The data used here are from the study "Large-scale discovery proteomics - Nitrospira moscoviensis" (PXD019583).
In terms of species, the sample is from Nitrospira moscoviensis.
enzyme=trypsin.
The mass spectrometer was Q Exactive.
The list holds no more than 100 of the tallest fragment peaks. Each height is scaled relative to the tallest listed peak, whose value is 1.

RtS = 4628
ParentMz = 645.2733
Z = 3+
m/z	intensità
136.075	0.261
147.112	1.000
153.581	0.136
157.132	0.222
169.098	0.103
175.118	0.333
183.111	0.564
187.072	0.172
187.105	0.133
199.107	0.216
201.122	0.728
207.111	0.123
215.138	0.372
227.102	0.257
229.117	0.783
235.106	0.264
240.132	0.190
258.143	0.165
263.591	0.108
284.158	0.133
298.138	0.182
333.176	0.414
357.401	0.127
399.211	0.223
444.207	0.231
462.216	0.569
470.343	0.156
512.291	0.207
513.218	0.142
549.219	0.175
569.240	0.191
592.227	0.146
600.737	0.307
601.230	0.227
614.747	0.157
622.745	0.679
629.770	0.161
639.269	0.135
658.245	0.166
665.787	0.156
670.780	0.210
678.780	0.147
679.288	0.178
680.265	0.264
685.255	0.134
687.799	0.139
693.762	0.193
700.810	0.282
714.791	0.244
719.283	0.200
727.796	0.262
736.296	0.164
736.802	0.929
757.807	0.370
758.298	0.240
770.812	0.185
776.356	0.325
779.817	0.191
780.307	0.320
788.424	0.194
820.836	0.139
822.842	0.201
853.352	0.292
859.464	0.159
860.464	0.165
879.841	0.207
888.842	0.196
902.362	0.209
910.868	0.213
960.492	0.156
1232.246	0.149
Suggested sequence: LDFSSMTPQQLADEGEK + a calcium ion in place of two protons (+37.947 Da) (site open)
Match confidence: 40%
Competing matches: none found
Measured neutral mass: 1932.798 Da
Fragment annotation: 147.112 = y1, 201.122 = a2, 229.117 = b2, 258.143 = y2-H2O, 333.176 = y3, 444.207 = y4-H2O, 462.216 = y4, 569.240 = y15^3, 639.269 = precursor-H2O^3, 727.796 = y13-NH3^2, 736.296 = y13^2, 770.812 = y14-H2O^2, 779.817 = y14^2, 853.352 = y15^2, 910.868 = y16^2